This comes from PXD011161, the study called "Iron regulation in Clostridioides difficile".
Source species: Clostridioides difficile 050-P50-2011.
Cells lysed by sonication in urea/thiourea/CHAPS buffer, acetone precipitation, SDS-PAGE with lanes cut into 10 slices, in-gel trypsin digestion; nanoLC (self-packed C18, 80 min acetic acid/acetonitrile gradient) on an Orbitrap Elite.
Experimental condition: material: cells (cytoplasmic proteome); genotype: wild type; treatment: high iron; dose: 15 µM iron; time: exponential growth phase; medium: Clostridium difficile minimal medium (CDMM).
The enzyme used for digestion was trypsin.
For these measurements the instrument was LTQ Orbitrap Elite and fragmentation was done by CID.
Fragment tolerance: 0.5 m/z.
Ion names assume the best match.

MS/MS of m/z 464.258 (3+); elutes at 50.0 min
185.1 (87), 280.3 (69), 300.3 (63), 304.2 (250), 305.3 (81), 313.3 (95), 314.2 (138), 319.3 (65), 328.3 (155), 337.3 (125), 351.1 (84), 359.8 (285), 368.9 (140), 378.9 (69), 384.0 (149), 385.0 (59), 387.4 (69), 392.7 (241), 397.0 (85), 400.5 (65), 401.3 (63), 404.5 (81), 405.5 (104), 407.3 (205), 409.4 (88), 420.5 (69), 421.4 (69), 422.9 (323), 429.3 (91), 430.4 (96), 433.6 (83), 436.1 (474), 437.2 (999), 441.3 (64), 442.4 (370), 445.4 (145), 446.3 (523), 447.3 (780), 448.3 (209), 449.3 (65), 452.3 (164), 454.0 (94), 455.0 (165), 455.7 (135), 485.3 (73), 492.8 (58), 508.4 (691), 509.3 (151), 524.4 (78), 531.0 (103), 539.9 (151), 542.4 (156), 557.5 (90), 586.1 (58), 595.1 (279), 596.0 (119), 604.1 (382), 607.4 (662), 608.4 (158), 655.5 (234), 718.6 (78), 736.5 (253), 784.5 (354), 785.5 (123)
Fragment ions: y3 +M[Oxidation]IK at 407.3, y4 +T at 508.4, y5 +V at 607.4, y5^2 at 304.2, y6 +E at 736.5, y6^2 at 368.9, y8^2 +GL at 454.0, y10^2 +AT at 539.9, y11^2 +Q at 604.1, b2 +AL at 185.1, b3 +Q at 313.3, b5 +AT at 485.3, b6 +G at 542.4, b7 +L at 655.5, b7^2 at 328.3, b8 +E at 784.5, b8^2 at 392.7, b9^2 +V at 442.4, b10^2 +T at 492.8, b6-H2O at 524.4, b7-H2O^2 at 319.3, b11-H2O^2 at 557.5, y4 isotope at 509.3, y5 isotope at 608.4, b8 isotope at 785.5
What it could be: {"ALQATGLEVTM[Oxidation]IK": 0.99}
Share of listed intensity explained: 44% | Backbone bonds with an ion: 8 of 12 | Source protein: Small ribosomal subunit protein uS11 (rpsK, Q18CI7) | Residues: 102-114 | Species: Clostridioides difficile